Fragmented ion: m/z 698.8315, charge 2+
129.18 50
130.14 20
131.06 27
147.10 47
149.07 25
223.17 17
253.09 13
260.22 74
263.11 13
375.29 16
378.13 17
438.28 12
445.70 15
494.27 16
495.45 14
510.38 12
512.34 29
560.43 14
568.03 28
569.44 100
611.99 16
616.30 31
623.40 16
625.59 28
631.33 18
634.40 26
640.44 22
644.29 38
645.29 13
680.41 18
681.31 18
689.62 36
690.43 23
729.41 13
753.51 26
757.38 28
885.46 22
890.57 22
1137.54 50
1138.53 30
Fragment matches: [(147.10, "y1+"), (260.22, "y2+"), (375.29, "y3+"), (512.34, "y4+"), (640.44, "y5+"), (753.51, "y6+"), (890.57, "y7+"), (510.38, "y8++"), (568.03, "y9++"), (625.59, "y10++"), (263.11, "b2+"), (378.13, "b3+"), (644.29, "b5+"), (757.38, "b6+"), (885.46, "b7+"), (1137.54, "b9+"), (569.44, "b9++"), (129.18, "y1-H2O+"), (494.27, "y4-H2O+"), (623.40, "y5-NH3+"), (729.41, "a6+"), (616.30, "y10-H2O++ or a5+"), (689.62, "prec-H2O++"), (645.29, "b5+ isotope"), (1138.53, "b9+ isotope")]
Proposed sequence: FDDEHIQHDIK
Posterior probability: 0.99
Modifications: none
Calculated mass: 1395.6419 Da
Mass error: +4.7 ppm
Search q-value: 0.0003
Source protein: Heat shock 70 kDa protein, mitochondrial, putative (Tb06.4F7.750, Q585X3)
Order taken from the database: none

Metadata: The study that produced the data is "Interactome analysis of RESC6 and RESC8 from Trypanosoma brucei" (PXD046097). Sample organism: Trypanosoma brucei. Recorded for this sample: strain: procyclic form 29-13; material: mitochondrial extract; extract: streptavidin pulldown of biotinylated proteins; genotype: RESC6-TurboID, RESC14 RNAi. Digestion of the proteins employed trypsin. Instrument = Orbitrap Fusion Lumos; fragmentation = HCD. Expect fragment mass errors of up to 0.5 m/z.